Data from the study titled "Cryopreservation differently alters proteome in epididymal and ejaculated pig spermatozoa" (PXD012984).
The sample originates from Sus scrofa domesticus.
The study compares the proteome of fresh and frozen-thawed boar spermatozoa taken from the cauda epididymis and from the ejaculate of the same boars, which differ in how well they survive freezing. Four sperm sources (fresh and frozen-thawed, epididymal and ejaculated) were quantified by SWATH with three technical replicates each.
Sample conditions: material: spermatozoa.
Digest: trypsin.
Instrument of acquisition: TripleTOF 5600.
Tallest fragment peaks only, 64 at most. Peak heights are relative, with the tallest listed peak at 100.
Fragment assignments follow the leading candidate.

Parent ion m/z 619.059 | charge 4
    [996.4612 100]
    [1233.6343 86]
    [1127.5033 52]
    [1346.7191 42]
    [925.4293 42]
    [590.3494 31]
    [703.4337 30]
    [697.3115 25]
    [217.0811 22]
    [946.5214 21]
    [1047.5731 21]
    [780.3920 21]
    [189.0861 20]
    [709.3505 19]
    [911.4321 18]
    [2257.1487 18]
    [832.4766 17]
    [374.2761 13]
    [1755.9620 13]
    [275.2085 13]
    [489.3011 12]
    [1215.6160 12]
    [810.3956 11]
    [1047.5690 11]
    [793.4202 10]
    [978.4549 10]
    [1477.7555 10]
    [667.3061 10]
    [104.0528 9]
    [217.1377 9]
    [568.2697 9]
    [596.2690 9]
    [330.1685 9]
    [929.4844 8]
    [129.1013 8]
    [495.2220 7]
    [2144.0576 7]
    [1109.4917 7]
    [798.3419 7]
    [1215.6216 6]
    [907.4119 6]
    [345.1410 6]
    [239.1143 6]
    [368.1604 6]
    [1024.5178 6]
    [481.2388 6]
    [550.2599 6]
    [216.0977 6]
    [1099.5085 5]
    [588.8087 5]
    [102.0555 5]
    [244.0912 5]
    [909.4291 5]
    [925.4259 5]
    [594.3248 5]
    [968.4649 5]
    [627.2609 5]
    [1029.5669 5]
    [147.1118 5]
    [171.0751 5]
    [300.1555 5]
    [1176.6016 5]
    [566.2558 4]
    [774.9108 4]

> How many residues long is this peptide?
The peptide has 22 residues.

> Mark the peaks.
102.0555 immonium E, 104.0528 immonium M, 129.1013 y1-18, 147.1118 y1, 189.0861 a2, 216.0977 int(TN), 217.0811 b2, 239.1143 int(TH), 244.0912 int(NE), 275.2085 y2, 300.1555 int(LDA), 330.1685 b3, 345.1410 int(ETN), 374.2761 y3, 481.2388 int(EITH), 489.3011 y4, 495.2220 int(HELD), 550.2599 b5-18, 568.2697 b5, 588.8087 y10(2+), 590.3494 y5, 697.3115 b6, 703.4337 y6, 774.9108 y14(2+), 810.3956 b7, 832.4766 y7, 907.4119 b8-18, 925.4259 b8, 929.4844 y8-17, 946.5214 y8, 968.4649 a9, 978.4549 b9-18, 996.4612 b9, 1029.5669 y9-18, 1047.5690 y9, 1099.5085 a10, 1109.4917 b10-18, 1127.5033 b10, 1176.6016 y10, 1215.6216 y11-18, 1233.6343 y11, 1346.7191 y12, 1477.7555 y13, 2144.0576 y19, 2257.1487 y20

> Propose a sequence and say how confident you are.
- SEITHELDAMIGETNELTDVKK | 99%

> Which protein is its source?
Tektin (TEKT3, F1SDE8), residues 158 to 179 (not unique: other genes encoding it, 3).

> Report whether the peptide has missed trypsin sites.
Total missed: 1 (after K21).

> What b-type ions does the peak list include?
b2, b3, b5, b6, b7, b8, b9 and b10.

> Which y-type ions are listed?
y1, y2, y3, y4, y5, y6, y7, y8, y9, y10, y11, y12, y13, y14, y19 and y20.